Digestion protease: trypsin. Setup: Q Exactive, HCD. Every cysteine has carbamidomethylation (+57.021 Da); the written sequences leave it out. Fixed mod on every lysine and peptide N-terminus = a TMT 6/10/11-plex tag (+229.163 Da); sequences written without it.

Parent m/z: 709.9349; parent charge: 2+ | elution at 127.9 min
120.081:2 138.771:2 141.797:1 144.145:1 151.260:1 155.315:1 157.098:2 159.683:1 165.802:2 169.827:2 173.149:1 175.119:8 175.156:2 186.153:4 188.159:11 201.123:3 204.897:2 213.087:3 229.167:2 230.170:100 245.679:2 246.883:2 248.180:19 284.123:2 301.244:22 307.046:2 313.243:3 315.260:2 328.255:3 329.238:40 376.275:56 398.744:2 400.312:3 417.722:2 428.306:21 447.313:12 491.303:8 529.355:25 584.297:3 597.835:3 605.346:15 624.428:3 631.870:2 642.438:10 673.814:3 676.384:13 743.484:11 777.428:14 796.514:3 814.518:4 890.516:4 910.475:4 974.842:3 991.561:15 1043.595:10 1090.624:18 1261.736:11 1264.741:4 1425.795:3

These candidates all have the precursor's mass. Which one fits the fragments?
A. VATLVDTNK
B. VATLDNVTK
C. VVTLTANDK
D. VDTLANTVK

C, peptide VVTLTANDK. The counts of b and y ions that match are 4 for A, 4 for B, 15 for C and 4 for D.

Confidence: secure
Explained peaks:
- VT internal, 201.12
- tag ion, 230.17
- a1, 301.24
- b1, 329.24
- y1, 376.28
- a2, 400.31
- b2, 428.31
- y2, 491.30
- b3, 529.36
- y3, 605.35
- b4-H2O, 624.43
- b4, 642.44
- y4, 676.38
- b5, 743.48
- y5, 777.43
- b6-H2O, 796.51
- b6, 814.52
- y6, 890.52
- y7, 991.56
- b8, 1043.60
- y8, 1090.62